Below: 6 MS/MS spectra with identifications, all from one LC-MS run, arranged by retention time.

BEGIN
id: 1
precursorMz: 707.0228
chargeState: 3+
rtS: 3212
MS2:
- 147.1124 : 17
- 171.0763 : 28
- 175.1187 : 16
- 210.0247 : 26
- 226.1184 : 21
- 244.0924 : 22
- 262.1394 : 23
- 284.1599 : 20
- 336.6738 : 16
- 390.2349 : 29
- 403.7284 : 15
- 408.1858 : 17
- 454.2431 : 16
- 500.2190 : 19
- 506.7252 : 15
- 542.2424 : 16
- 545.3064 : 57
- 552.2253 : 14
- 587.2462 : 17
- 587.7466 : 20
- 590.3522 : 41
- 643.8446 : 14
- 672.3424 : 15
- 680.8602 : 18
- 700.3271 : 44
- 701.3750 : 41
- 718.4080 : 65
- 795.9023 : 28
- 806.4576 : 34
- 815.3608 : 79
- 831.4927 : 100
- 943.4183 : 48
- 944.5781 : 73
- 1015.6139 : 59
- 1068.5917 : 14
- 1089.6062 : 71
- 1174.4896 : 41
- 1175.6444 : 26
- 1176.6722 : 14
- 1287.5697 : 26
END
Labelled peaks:
y1 +K	147.1124
y2 +D	262.1394
y3 +K	390.2349
y5 +SI	590.3522
y6 +Q	718.4080
y7 +I	831.4927
y8 +L	944.5781
y9 +A	1015.6139
y10 +C[Carbamidomethyl]	1175.6444
b5	500.2190
b6 +S	587.2462
b7 +I	700.3271
b8 +D	815.3608
b8^2	408.1858
b9 +Q	943.4183
b10^2 +C[Carbamidomethyl]	552.2253
b11 +A	1174.4896
b11^2	587.7466
b12 +L	1287.5697
y6-17	701.3750
y11-17^2	643.8446
a7	672.3424
internal DQ	244.0924
Candidate sequences:
1) GNRGDSIDQC[Carbamidomethyl]ALIQSIKDK at M+1, fairly confident, 90%
Bond coverage: 13 of 18

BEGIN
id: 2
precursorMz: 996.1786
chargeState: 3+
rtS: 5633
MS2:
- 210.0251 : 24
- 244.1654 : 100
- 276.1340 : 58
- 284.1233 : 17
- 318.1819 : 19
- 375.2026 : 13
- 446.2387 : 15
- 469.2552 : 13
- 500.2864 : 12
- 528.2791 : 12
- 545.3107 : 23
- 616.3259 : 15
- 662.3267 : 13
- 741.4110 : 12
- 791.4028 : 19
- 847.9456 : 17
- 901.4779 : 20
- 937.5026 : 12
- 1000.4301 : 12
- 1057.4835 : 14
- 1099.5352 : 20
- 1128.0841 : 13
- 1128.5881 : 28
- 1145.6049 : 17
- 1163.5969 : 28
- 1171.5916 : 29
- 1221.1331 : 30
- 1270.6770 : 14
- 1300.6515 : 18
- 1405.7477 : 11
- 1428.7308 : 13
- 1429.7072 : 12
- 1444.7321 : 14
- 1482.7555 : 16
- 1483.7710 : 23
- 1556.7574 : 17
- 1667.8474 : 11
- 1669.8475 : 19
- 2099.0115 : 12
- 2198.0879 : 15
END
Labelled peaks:
y2 +PK	244.1654
y5 +EKD	616.3259
y7 +WV	901.4779
y9 +QV	1128.5881
y11 +GD	1300.6515
y12 +Q	1428.7308
y13 +Q	1556.7574
y14 +L	1669.8475
y19	2198.0879
y20^2 +G	1128.0841
y21^2 +S	1171.5916
y22^2 +V	1221.1331
y23^2 +V	1270.6770
b3 +GLF	318.1819
b4 +Q	446.2387
b5 +V	545.3107
b5-17	528.2791
internal FQ	276.1340
internal FQV	375.2026
Candidate sequences:
1) GLFQVVSGGMVLQLQQGDQVWVEKDPK at M+1, fairly confident, 90%
Bond coverage: 14 of 26

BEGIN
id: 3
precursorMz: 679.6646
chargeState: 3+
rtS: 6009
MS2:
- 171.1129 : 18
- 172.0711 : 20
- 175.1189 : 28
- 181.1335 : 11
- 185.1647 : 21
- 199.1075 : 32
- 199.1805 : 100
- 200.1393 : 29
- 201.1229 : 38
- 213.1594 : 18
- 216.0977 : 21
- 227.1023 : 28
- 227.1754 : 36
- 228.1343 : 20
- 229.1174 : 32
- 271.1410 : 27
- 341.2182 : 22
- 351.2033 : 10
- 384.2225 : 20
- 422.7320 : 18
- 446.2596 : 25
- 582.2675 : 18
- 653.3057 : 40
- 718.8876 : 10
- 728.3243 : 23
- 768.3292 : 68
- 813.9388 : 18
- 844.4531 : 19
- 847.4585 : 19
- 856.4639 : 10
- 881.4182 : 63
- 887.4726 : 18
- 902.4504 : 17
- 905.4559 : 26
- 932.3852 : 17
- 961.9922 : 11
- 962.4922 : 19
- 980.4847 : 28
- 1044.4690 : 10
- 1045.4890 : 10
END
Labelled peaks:
y1 +R	175.1189
y4 +MFE	582.2675
y5 +A	653.3057
y6 +D	768.3292
y7 +L	881.4182
y8 +V	980.4847
b2 +NL	228.1343
b6	728.3243
a2	200.1393
internal QVL	341.2182
Candidate sequences:
1) NLDQEQLSQVLDAMFER at M+1, fairly confident, 90%
Bond coverage: 8 of 16

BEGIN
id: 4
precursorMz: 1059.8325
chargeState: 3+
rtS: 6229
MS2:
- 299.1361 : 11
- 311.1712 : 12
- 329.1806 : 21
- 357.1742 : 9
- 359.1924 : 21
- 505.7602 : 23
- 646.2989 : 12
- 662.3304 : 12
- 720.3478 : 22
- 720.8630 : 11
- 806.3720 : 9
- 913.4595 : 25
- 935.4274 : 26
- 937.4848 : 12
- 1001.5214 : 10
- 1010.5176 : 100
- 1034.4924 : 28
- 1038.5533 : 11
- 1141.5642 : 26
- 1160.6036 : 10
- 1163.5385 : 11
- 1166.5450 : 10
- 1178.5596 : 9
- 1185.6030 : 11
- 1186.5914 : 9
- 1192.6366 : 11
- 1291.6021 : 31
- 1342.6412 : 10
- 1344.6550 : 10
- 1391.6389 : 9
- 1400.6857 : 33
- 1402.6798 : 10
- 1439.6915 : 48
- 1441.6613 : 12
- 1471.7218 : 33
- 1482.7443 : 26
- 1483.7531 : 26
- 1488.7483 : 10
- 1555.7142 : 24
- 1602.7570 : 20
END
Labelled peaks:
y3 +PDK	359.1924
y6 +EAS	646.2989
y9 +PGI	913.4595
y10 +P	1010.5176
y10^2	505.7602
y11 +M	1141.5642
y13 +SN	1342.6412
y14 +P	1439.6915
y14^2	720.3478
b3 +NPV	311.1712
b7	806.3720
b8 +E	935.4274
b9 +V	1034.4924
b10 +E	1163.5385
b11 +Q	1291.6021
internal PSN	299.1361
Candidate sequences:
1) NPVNYFAEVEQIAFDPSNMPPGIEASPDK at M+1, fairly confident, 90%
Bond coverage: 13 of 28

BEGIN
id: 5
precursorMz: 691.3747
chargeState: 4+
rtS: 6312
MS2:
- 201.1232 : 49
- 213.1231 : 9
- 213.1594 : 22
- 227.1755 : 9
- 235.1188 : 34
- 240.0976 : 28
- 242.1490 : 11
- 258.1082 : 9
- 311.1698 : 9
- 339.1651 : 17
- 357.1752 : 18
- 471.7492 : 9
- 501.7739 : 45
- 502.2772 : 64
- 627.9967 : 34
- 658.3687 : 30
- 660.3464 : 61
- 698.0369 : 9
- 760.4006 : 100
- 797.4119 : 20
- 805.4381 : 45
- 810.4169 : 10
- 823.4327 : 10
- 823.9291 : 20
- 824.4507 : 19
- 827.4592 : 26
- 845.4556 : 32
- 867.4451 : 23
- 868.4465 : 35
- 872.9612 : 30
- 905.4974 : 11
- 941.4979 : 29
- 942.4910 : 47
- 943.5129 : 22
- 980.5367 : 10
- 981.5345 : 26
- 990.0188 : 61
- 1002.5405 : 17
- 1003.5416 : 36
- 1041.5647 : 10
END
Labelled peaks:
y5	658.3687
y6 +F	805.4381
y7 +H	942.4910
y7^2	471.7492
y8 +V	1041.5647
y13^2	823.4327
y14^2 +V	872.9612
y15^2 +H	941.4979
y15^3	627.9967
y16^2 +P	990.0188
y16^3	660.3464
y17^3 +L	698.0369
b2 +SL	201.1232
internal EQV-18	339.1651
internal EQV	357.1752
y13^2 iso1	823.9291
Candidate sequences:
1) SLEQVLLPHVDTFLQVHFSPIWR at M+1, fairly confident, 90%
Bond coverage: 10 of 22

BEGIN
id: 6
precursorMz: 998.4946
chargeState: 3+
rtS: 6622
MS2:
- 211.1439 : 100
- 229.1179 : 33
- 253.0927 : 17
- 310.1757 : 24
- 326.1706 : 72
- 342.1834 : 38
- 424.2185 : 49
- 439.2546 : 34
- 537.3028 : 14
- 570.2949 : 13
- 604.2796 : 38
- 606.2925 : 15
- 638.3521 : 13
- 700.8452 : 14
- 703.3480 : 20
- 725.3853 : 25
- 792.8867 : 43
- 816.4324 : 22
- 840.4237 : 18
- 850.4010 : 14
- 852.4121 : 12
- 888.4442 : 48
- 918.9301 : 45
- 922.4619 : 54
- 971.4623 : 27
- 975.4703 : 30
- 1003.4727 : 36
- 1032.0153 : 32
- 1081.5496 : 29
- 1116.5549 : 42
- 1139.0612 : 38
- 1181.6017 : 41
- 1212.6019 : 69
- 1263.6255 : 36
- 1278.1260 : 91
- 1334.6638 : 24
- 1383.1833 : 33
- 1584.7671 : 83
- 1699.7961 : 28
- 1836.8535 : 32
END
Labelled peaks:
y2 +YK	310.1757
y3 +N	424.2185
y4 +I	537.3028
y5 +T	638.3521
y6 +S	725.3853
y7 +Y	888.4442
y8 +N[Deamidated]	1003.4727
y9 +L	1116.5549
y10 +F	1263.6255
y11^2 +H	700.8452
y13 +PS	1584.7671
y13^2	792.8867
y14 +D	1699.7961
y14^2	850.4010
y15 +H	1836.8535
y15^2	918.9301
y16^2 +I	975.4703
y17^2 +L	1032.0153
y18^2 +V	1081.5496
y19^2 +D	1139.0612
y20^2 +F	1212.6019
y21^2 +M	1278.1260
y22^2 +I	1334.6638
y23^2 +P	1383.1833
y23^3	922.4619
b2 +DL	229.1179
b3 +P	326.1706
b4 +I	439.2546
b5 +M	570.2949
internal LP	211.1439
internal HD	253.0927
internal PIM	342.1834
internal PIMFD	604.2796
internal PIMFDV	703.3480
Candidate sequences:
1) DLPIMFDVLIHDPSHFLN[Deamidated]YSTINYK, confident, 99%
Error: -2.0 ppm
Bond coverage: 21 of 24

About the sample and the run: Sample source (organism): Homo sapiens. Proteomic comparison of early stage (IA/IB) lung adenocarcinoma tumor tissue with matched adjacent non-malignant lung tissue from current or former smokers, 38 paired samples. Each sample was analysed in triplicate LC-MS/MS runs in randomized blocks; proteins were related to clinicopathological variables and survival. Sample conditions: material: lung tissue; clinical group: adjacent non-malignant lung tissue; method: nanoLC-MS/MS, Q Exactive Plus, data-dependent, label-free. Proteins were cut into peptides with trypsin. Fragment ions were generated by HCD.